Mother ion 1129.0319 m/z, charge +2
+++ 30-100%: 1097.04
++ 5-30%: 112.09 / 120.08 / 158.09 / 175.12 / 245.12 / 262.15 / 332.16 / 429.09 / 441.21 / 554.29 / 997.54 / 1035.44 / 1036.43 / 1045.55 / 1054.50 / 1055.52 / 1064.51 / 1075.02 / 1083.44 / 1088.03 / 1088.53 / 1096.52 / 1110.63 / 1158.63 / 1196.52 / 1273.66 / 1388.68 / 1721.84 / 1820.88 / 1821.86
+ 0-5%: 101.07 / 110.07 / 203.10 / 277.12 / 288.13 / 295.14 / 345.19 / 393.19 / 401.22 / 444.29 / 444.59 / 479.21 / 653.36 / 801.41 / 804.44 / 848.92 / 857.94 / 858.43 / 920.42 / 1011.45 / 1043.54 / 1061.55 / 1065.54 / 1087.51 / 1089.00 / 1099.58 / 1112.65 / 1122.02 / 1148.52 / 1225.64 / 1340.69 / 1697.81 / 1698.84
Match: TTFESM(ox)RDDLPGSAQIVMSR 99%
Molecular formula: C93H153N27O34S2
Calculated mass: 2256.0515 Da
Matched intensity: 49%
Bond coverage: 10 of 19
Protein: Dihydrofolate reductase HdrA (hdrA, P15093)
Residues: 47-66
Protein's organism: Haloferax volcanii
Order not shown by the fragments: F3-E4, S5-R7, P11-S13, A14-V17
Peak identities: 101.07 immonium Q | 112.09 immonium R-NH3 | 120.08 immonium F | 158.09 y1-NH3+ | 175.12 y1+ | 203.10 b2+ | 245.12 y2-NH3+ | 262.15 y2+ | 332.16 b3-H2O+ | 393.19 y3+ | 441.21 int PGSAQ | 479.21 b4+ | 554.29 int PGSAQI | 804.44 y7+ | 1035.44 b9-CH4SO+ | 1045.55 y10+ | 1097.04 precursor-CH4SO++ | 1148.52 b10-CH4SO+ | 1158.63 y11+ | 1273.66 y12+ | 1388.68 y13+

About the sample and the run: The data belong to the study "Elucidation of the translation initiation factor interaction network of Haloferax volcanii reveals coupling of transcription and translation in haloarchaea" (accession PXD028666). Sample from Haloferax volcanii. Proteolysis: trypsin. Acquisition details: instrument LTQ Orbitrap Velos, fragmentation HCD.